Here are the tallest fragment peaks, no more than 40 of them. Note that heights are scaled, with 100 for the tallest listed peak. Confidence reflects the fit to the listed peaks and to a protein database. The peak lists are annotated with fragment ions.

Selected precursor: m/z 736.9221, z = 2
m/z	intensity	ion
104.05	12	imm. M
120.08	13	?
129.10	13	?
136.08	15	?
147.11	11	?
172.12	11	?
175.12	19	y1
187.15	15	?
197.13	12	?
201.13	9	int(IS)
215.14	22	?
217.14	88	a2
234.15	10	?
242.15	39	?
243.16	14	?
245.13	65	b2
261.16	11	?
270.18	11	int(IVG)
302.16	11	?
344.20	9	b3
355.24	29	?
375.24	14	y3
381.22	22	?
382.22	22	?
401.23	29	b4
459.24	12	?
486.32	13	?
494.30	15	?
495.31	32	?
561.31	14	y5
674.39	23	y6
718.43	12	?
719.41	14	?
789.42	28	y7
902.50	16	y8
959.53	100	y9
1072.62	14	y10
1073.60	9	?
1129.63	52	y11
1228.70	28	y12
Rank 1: MIVGIGLDIADISR
Reliability: 0.99
Mods: none
Formula: C64H113N17O20S
Theoretical neutral mass: 1471.8069 Da
Matched intensity: 59%
Protein: Holo-[acyl-carrier-protein] synthase (acpS, A0AAW9JQR2)
Protein positions: 1-14
Organism: Carnobacterium maltaromaticum
Measured neutral mass: 1471.830 Da
Order not shown by the fragments: M1-I2, A10-D11, I12-S13

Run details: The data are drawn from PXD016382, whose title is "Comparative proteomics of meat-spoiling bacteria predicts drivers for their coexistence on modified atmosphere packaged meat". Conditions of this sample: material: bacterial cells; medium: meat simulation medium; time: exponential growth phase. Peptides were generated by digestion with trypsin. The instrument was Q Exactive HF-X, and the fragmentation method was HCD.